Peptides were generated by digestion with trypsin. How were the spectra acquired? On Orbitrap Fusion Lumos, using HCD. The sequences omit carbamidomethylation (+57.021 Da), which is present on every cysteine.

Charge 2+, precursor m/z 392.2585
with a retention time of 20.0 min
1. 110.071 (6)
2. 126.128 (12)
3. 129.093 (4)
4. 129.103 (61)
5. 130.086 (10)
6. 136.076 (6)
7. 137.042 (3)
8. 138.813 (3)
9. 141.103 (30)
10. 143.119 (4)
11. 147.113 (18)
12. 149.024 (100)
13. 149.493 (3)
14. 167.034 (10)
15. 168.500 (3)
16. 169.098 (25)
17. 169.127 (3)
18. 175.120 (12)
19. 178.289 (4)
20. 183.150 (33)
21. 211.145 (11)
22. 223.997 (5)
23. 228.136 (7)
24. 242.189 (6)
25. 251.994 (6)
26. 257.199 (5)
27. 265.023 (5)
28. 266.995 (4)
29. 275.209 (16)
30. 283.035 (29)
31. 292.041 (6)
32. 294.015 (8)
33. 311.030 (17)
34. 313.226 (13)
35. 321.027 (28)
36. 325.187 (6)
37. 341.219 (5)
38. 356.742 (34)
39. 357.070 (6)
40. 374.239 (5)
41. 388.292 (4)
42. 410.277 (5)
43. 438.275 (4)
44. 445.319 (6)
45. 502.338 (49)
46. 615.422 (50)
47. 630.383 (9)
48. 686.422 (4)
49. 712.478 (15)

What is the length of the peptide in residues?
8 residues in total.

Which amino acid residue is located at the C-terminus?
K, that is, lysine.

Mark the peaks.
y(1) 147.113
y(2) 275.209
y(3) 388.292
y(4) 445.319
y(5) 502.338
y(6) 615.422
y(7) 712.478
y(7)++ 356.742
b(2) 169.098
y(1)-H2O 129.103
y(1)-NH3 130.086
y(2)-H2O 257.199
a(2) 141.103
int. LGG 228.136
int. PLGG 325.187
int. LGGL 341.219
int. PLGGL 438.275

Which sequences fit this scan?
APLGGLKK (99%)

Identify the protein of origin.
Large ribosomal subunit protein uL30y (RPL7B, P60040), residues 209 to 216; it is shared, with other genes numbering 2.

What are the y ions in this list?
y1, y2, y3, y4, y5, y6 and y7.